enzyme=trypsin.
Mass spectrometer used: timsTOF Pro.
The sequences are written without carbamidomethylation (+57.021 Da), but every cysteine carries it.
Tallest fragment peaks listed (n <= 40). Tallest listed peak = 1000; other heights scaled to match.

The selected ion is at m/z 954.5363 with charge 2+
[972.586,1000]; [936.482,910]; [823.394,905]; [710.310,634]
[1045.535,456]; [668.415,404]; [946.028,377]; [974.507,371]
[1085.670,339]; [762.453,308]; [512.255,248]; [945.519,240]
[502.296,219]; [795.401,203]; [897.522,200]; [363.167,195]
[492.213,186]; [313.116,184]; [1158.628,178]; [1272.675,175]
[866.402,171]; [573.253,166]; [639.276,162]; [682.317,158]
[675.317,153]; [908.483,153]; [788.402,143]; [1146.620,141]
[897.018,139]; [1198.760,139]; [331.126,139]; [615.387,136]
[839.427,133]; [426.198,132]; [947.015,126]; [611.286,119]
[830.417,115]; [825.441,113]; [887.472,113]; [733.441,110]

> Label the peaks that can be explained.
y4 502.296; y5 +L 615.387; y6 +F 762.453; y8 +PL 972.586; y9 +L 1085.670; y10 +L 1198.760; y11(2+) +H 668.415; y15(2+) 897.018; b3 +DNT 331.126; b5 +LE 573.253; b6 +H 710.310; b7 +L 823.394; b8 +L 936.482; b10 +PL 1146.620; b3-H2O 313.116; b4-H2O 426.198; a6 682.317; a7 795.401; a8 908.483; precursor-H2O(2+) 945.519; precursor-NH3(2+) 946.028; y15(2+) M+1 897.522

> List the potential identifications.
DNTLEHLLPLFLNQLK
Reliability: 99%